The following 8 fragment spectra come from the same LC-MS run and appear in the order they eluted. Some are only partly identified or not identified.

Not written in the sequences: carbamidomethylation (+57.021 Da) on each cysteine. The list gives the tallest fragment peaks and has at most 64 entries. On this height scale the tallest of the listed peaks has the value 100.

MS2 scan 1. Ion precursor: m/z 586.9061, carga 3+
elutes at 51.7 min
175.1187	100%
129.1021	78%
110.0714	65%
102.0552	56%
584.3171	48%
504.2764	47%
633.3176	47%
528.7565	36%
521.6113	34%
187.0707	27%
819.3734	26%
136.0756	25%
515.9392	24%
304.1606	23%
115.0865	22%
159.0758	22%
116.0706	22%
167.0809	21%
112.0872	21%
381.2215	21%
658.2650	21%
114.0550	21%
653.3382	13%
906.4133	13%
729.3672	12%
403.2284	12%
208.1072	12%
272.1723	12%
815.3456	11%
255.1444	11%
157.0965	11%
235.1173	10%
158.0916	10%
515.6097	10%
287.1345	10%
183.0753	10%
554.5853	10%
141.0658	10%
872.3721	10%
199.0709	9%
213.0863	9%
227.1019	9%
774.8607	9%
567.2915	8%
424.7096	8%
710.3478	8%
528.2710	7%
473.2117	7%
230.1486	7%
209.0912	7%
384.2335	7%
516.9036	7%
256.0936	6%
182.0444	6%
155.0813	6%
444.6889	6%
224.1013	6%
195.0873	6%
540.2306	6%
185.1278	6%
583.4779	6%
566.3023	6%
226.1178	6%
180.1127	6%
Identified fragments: y1 = 175.1187, y2 = 304.1606, y3 = 403.2284, y4 = 504.2764, y5 = 633.3176, y7 = 819.3734, y8 = 906.4133, b2 = 230.1486, y1-NH3 = 158.0916, y2-NH3 = 287.1345, b6-H3PO4 = 658.2650, Imm-E = 102.0552, Imm-R-NH3 = 112.0872
Assignment: TKDDS(ph)EPSGEETVER, probability 95%
Elemental formula: C66H108N19O35P
Order not shown by the fragments: T1-K2, D3-P7, G9-E10

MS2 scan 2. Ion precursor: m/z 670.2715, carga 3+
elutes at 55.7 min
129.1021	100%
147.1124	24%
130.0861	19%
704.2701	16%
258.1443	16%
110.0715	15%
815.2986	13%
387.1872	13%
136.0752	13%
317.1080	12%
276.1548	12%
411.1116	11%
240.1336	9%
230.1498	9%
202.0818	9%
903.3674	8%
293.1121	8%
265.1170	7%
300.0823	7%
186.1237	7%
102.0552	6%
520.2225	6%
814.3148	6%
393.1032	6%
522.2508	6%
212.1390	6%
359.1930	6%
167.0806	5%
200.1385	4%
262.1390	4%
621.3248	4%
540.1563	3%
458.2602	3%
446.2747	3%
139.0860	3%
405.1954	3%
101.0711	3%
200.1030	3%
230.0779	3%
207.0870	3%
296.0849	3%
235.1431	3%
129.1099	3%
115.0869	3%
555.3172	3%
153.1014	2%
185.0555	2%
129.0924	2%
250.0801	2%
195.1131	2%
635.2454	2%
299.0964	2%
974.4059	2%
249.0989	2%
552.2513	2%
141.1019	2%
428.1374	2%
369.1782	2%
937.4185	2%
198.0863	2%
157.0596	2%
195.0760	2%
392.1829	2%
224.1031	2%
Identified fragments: y1 = 147.1124, y2 = 276.1548, y3 = 405.1954, y4 = 520.2225, y5 = 635.2454, b2 = 230.1498, b3 = 359.1930, b4 = 522.2508, b5 = 621.3248, b8 = 937.4185, y1-H2O = 129.1021, y1-NH3 = 130.0861, y2-H2O = 258.1443, y3-H2O = 387.1872, y6-H3PO4 = 704.2701, y8-H3PO4 = 903.3674, y9-H3PO4 = 974.4059, b2-H2O = 212.1390, int(SND-H2O) = 299.0964, int(SND) = 317.1080, int(EYV) = 392.1829, Imm-Q = 101.0711, Imm-E = 102.0552, Imm-Y = 136.0752
Assignment: TKEYVSNDAAQS(ph)DDEEK, probability 99%
Elemental formula: C78H122N21O39P
Order not shown by the fragments: T1-K2, S6-D8, A9-S12

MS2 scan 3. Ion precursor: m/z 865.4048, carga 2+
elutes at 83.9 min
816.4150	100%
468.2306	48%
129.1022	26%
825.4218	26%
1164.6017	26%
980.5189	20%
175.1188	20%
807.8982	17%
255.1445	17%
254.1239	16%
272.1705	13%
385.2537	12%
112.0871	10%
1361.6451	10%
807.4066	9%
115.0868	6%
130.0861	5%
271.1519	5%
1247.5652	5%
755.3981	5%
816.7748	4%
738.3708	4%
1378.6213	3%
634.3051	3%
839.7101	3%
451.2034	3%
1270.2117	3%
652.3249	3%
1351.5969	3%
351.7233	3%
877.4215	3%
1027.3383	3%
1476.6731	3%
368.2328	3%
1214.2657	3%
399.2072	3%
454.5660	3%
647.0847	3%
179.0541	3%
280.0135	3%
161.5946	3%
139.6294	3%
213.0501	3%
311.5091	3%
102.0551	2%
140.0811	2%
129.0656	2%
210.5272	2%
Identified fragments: y1 = 175.1188, y2 = 272.1705, y3 = 385.2537, y7 = 755.3981, y9 = 980.5189, y11 = 1164.6017, b2 = 271.1519, b4 = 399.2072, y2-NH3 = 255.1445, y3-NH3 = 368.2328, y7-NH3 = 738.3708, b2-NH3 = 254.1239, b5-H3PO4 = 468.2306, b7-H3PO4 = 652.3249, b9-H3PO4 = 877.4215, b13-H3PO4 = 1247.5652, precursor-H3PO4^2 = 816.4150, int(AG) = 129.0656, Imm-E = 102.0551, Imm-R-NH3 = 112.0871
Assignment: NRAGS(ph)PSPQPSGELPR, probability 98%
Elemental formula: C68H113N24O27P
Order not shown by the fragments: N1-R2, A3-G4, P6-S7, P8-Q9, P10-E13

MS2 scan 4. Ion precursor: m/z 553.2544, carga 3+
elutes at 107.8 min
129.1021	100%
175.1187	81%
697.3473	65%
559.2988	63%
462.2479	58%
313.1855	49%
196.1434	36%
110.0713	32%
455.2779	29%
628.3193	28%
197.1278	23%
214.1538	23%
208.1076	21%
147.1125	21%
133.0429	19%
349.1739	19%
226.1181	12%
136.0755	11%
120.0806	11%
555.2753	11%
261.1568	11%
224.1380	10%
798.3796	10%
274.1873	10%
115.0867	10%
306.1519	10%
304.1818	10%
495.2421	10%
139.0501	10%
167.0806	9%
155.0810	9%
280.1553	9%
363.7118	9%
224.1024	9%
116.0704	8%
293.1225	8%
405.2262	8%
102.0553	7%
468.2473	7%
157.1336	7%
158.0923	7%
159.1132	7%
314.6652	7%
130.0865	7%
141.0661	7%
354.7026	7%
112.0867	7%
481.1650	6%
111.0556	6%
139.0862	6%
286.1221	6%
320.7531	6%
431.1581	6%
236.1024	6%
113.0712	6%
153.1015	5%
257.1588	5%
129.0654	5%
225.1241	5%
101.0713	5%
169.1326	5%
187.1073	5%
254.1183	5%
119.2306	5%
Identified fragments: y1 = 175.1187, y2 = 274.1873, y3 = 405.2262, y4 = 462.2479, y5 = 559.2988, y5^2 = 280.1553, y1-NH3 = 158.0923, y2-NH3 = 257.1588, y6-H3PO4 = 628.3193, y6-H3PO4^2 = 314.6652, b2-H2O = 224.1380, b2-NH3 = 225.1241, b4-NH3 = 468.2473, b5-NH3 = 555.2753, a1 = 101.0713, a2 = 214.1538, int(PGM) = 286.1221, Imm-R-NH3 = 112.0867, Imm-C(cam) = 133.0429
Assignment: QLKDSVTCS(ph)PGMVR, probability 85%
Elemental formula: C64H113N20O25PS2
Order not shown by the fragments: Q1-S9

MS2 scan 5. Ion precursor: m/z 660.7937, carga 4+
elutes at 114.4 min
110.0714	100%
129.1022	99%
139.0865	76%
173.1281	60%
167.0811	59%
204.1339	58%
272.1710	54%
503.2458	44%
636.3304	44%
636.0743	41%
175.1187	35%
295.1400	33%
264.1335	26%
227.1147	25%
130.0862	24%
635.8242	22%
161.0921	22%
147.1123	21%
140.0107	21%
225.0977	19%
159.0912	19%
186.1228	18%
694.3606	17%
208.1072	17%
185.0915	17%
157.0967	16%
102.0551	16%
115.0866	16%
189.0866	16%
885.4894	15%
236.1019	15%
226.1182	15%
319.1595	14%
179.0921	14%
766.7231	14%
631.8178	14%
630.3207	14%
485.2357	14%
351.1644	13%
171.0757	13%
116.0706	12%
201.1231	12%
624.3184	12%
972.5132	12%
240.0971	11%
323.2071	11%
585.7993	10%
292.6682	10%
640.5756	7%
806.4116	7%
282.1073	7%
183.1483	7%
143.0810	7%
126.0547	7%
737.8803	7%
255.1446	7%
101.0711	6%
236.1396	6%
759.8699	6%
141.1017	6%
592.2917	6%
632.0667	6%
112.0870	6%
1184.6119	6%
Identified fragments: y1 = 147.1123, y2 = 204.1339, y3 = 319.1595, y5 = 503.2458, y13^2 = 694.3606, y14^2 = 737.8803, y15^2 = 806.4116, b2 = 189.0866, y1-H2O = 129.1022, y1-NH3 = 130.0862, y2-H2O = 186.1228, y5-H2O = 485.2357, b2-H2O = 171.0757, a2 = 161.0921, Imm-Q = 101.0711, Imm-H = 110.0714, Imm-R-NH3 = 112.0870
Assignment: TSS(ph)PPSS(ph)PQHSPALRDFGKPSDGK, probability 50%; else TSSPPS(ph)S(ph)PQHSPALRDFGKPSDGK, probability 20%; else TSS(ph)PPS(ph)SPQHSPALRDFGKPSDGK, probability 10%
These differ only in where the modification sits.

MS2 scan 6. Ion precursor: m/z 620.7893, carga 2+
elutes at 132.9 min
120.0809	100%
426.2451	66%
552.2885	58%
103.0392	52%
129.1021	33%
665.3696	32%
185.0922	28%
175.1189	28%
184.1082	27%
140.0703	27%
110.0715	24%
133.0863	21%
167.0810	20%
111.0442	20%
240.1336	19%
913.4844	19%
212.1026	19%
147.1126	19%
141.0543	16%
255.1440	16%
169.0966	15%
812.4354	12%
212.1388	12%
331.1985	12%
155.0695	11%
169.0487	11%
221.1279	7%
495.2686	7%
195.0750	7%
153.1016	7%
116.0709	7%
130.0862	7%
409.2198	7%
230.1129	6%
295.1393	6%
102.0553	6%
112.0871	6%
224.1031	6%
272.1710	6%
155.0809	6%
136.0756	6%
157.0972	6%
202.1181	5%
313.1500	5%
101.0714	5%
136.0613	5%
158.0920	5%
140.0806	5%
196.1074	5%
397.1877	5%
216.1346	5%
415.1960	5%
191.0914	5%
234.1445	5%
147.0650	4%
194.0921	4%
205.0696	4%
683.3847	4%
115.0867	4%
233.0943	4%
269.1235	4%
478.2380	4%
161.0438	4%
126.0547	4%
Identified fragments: y1 = 175.1189, y2 = 272.1710, y4 = 426.2451, b2 = 230.1129, y1-NH3 = 158.0920, y2-NH3 = 255.1440, y4-NH3 = 409.2198, y5-H3PO4 = 495.2686, y6-H3PO4 = 552.2885, y7-H3PO4 = 665.3696, y8-H3PO4 = 812.4354, y9-H3PO4 = 913.4844, b2-H2O = 212.1026, b3-H2O = 313.1500, a1 = 101.0714, a2 = 202.1181, int(PG) = 155.0809, Imm-R-NH3 = 112.0871, Imm-F = 120.0809
Assignment: QTTFLGS(ph)PGPR, probability 99%
Elemental formula: C51H82N15O19P
Order not shown by the fragments: Q1-T2, T3-S7, P8-G9

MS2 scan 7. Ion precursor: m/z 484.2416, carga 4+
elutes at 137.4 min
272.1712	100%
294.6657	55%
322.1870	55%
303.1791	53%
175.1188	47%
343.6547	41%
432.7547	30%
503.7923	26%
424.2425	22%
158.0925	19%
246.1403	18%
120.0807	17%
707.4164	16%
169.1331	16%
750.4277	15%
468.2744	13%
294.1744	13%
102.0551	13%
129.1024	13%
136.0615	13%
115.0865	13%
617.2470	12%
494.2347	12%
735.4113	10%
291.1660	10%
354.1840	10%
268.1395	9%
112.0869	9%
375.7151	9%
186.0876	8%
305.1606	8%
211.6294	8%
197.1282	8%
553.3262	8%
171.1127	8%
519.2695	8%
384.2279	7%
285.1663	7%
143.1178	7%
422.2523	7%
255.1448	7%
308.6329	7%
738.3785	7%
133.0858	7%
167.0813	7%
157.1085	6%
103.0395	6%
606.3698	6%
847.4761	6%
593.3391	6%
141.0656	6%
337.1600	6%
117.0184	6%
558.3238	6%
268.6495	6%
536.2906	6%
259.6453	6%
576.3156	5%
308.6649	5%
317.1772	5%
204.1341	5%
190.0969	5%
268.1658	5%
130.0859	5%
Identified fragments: y1 = 175.1188, y2 = 272.1712, y6^2 = 384.2279, y7^2 = 432.7547, y8^2 = 468.2744, y9^2 = 503.7923, y10^2 = 553.3262, b2 = 285.1663, y1-H2O = 157.1085, y1-NH3 = 158.0925, y2-NH3 = 255.1448, y6-NH3 = 750.4277, y6-NH3^2 = 375.7151, y7-NH3 = 847.4761, y7-NH3^2 = 424.2425, y11-NH3^2 = 593.3391, b2-NH3 = 268.1395, b3-H3PO4 = 354.1840, int(PVA) = 268.1658, Imm-E = 102.0551, Imm-R-NH3 = 112.0869
Assignment: QRS(ph)LS(ph)PVAAPPLREPR, probability 99%
Elemental formula: C77H134N26O28P2
Order not shown by the fragments: Q1-R2, S3-P6, P11-E14

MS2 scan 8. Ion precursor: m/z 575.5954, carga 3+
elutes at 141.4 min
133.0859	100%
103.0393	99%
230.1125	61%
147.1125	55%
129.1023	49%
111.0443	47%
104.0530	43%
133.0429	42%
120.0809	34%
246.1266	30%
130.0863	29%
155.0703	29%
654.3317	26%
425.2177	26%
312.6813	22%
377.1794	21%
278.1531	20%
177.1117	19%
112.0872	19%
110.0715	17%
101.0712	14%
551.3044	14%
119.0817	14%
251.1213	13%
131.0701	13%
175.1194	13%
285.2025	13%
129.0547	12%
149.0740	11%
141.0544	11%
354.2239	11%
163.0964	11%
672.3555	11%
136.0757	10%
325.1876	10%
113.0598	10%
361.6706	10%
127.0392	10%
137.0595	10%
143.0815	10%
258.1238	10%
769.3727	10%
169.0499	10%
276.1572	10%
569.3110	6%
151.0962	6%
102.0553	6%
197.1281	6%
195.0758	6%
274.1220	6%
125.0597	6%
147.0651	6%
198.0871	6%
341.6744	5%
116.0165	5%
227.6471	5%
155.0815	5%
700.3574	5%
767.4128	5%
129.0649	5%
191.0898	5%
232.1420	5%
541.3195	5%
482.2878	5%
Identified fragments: y1 = 147.1125, y2 = 278.1531, y3 = 425.2177, y5 = 654.3317, y6 = 767.4128, b2 = 285.2025, y1-H2O = 129.1023, y1-NH3 = 130.0863, b3-H3PO4 = 354.2239, b5-H3PO4 = 482.2878, b6-H3PO4 = 569.3110, b7-H3PO4 = 700.3574, int(TQF) = 377.1794, Imm-Q = 101.0712, Imm-M = 104.0530, Imm-R-NH3 = 112.0872, Imm-F = 120.0809, Imm-C(cam) = 133.0429
Assignment: RKS(ph)AGSMCITQFMK, probability 55%; else RKSAGS(ph)MCITQFMK, probability 45%
These differ only in where the modification sits.

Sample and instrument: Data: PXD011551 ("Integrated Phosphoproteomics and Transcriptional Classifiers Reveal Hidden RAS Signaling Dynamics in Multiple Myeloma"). organism=Homo sapiens. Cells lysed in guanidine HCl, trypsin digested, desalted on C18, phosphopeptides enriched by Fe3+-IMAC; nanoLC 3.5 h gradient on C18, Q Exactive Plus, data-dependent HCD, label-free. Sample details: health: multiple myeloma; strain: MM.1S; extract: phosphopeptide enrichment (Fe3+-IMAC). Peptides were produced with trypsin as the protease. MS2 spectra: HCD, acquired on Q Exactive Plus.